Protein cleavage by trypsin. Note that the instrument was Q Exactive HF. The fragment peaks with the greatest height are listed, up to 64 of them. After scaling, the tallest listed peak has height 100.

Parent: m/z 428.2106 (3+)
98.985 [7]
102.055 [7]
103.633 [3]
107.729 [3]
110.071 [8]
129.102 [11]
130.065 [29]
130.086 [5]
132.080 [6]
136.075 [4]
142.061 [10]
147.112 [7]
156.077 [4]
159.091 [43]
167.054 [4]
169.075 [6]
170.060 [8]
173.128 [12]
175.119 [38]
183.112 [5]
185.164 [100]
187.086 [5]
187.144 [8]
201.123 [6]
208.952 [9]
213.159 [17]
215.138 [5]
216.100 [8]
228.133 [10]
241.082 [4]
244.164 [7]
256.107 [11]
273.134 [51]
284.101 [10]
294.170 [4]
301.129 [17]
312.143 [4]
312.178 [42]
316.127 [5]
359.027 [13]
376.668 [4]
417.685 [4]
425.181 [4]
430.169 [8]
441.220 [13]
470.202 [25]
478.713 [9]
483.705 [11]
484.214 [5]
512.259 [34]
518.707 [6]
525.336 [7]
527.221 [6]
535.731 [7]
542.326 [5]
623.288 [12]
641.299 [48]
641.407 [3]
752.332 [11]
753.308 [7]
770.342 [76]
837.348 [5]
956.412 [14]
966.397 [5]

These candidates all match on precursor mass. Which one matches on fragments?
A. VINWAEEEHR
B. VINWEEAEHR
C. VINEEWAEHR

Answer B: VINWEEAEHR. Tally of matched b and y ions: 8 for A, 10 for B and 8 for C.

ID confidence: 99%
Marked peaks:
102.055 → E immonium
110.071 → H immonium
159.091 → W immonium
175.119 → y1
185.164 → a2
213.159 → b2
228.133 → int. IN
273.134 → int. NW-CO
301.129 → int. NW
312.143 → y5-H2O^2
312.178 → y2
316.127 → int. WE
376.668 → y6-H2O^2
430.169 → int. NWE
441.220 → y3
470.202 → y7-NH3^2
478.713 → y7^2
512.259 → y4
527.221 → y8-NH3^2
535.731 → y8^2
623.288 → y5-H2O
641.299 → y5
752.332 → y6-H2O
753.308 → y6-NH3
770.342 → y6
956.412 → y7